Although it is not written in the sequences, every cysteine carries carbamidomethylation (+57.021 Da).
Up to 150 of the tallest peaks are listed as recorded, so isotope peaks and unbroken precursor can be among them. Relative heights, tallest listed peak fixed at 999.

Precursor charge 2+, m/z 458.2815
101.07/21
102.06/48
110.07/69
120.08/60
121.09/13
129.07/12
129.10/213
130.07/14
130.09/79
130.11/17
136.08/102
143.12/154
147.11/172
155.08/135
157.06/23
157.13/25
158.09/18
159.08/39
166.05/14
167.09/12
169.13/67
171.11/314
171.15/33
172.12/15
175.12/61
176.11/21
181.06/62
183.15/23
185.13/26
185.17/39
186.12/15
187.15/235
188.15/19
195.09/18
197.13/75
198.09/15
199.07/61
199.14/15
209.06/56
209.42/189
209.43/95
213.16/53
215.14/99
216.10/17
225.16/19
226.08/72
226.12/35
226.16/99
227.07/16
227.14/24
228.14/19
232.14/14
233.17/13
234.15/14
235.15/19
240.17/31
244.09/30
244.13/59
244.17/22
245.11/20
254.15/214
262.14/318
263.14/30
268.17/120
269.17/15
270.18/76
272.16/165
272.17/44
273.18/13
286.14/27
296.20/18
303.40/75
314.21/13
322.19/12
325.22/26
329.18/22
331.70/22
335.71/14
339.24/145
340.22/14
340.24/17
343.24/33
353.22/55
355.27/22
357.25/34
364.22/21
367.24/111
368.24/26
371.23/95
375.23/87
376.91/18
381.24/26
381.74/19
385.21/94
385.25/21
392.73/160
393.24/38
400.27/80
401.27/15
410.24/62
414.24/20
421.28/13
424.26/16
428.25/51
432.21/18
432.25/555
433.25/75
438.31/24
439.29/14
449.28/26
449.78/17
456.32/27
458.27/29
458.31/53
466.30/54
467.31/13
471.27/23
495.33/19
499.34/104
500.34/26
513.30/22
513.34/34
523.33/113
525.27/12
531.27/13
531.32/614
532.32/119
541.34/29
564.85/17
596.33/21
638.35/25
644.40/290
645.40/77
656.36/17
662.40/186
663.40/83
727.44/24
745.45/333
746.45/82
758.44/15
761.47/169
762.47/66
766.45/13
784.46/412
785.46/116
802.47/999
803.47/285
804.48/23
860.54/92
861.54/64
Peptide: IGTLVGIDK
Certainty: high, 99%
Backbone bonds with an ion: 8 of 8
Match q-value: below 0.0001
Taxon: Drosophila melanogaster
Precursor neutral mass: 914.548 Da
Assignments: y(8) at 802.47 | y(5) at 531.32 | y(4) at 432.25 | y(8)-H2O at 784.46 | y(7) at 745.45 | y(2) at 262.14 | b(2) at 171.11 | y(6) at 644.40 | y(8) M+1 at 803.47 | internal TL-CO at 187.15 | b(3)-H2O at 254.15 | y(1)-H2O at 129.10 | y(1) at 147.11 | b(3) at 272.16 | y(8)-H2O++ at 392.73 | a(2) at 143.12 | y(5) M+1 at 532.32 | y(8)-H2O M+1 at 785.46 | b(6)-H2O at 523.33 | b(4)-H2O at 367.24 | internal TL at 215.14 | internal GTLV at 371.23 | internal VGID at 385.21 | y(3) at 375.23 | y(7) M+1 at 746.45 | y(1)-NH3 at 130.09 | y(6) M+1 at 645.40 | internal LVG at 270.18 | internal TL-H2O at 197.13 | y(4) M+1 at 433.25 | y(2)-H2O at 244.13 | b(5)-H2O at 466.30 | internal LV at 213.16 | internal LV-CO at 185.17 | internal GT at 159.08 | y(8)-H2O++ M+1 at 393.24 | a(6) at 513.34 | a(4) at 357.25 | y(2) M+1 at 263.14 | b(6) at 541.34 | internal GID at 286.14 | b(4)-H2O M+1 at 368.24 | precursor-H2O++ at 449.28 | y(7)-H2O at 727.44 | y(8) M+2 at 804.48 | y(5)-H2O at 513.30 | a(3) at 244.17 | y(7)-H2O++ at 364.22 | b(4) at 385.25 | y(4)-H2O at 414.24 | y(2)-NH3 at 245.11 | internal TL-CO M+1 at 188.15 | internal TLV-H2O at 296.20 | precursor-H2O++ M+1 at 449.78 | y(1)-H2O M+1 at 130.11 | b(2) M+1 at 172.12 | b(5)-H2O M+1 at 467.31 | internal TLV at 314.21
Probable co-eluting peptide: ENPGIVVYVKPR/3 at m/z 457.60, with y(1) at 175.12 | b(2) at 244.09 | y(2) at 272.17 | y(3) at 400.27 | y(4) at 499.34 | y(5) at 662.40 | y(6) at 761.47 | y(7) at 860.54

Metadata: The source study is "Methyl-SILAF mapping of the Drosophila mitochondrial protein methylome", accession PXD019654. The sample analysed here came from Drosophila melanogaster. Digestion of the proteins employed trypsin. Fragmentation: HCD.